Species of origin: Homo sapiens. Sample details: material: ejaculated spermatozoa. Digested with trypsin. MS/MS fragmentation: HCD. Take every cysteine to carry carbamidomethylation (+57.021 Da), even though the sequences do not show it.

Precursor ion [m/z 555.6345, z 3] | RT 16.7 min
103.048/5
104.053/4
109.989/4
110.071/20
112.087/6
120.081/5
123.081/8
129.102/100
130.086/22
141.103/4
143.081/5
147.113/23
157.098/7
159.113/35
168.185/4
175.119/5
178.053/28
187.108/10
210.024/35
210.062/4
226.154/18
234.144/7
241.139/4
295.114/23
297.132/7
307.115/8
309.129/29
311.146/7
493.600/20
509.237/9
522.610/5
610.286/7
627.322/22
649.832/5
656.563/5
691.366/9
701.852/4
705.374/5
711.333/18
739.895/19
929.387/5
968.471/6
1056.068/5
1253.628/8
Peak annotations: y1 +K 147.11, y2 +S 234.14, y5 +SGM 509.24, y6 +T 610.29, y7 +T 711.33, y9 +EK 968.47, y12 +SVV 1253.63, y12^2 627.32, y13^2 +K 691.37, y14^2 +P 739.90, y14^3 493.60, y15^3 +S 522.61, b2 +VS 187.11, y1-H2O 129.10, y1-NH3 130.09, y6-NH3^2 297.13, b5-H2O^2 241.14, a2 159.11, imm(M) 104.05
ID: VSPKSVVEKTTSGMSK
Certainty: 0.99
Molecular formula: C70H125N19O25S | Calculated monoisotopic mass: 1663.8815 Da | Bonds covered: 10 of 15 | Observed mass: 1663.882 Da | Residues whose order the peaks leave open: S5-V7, E8-K9, S12-M14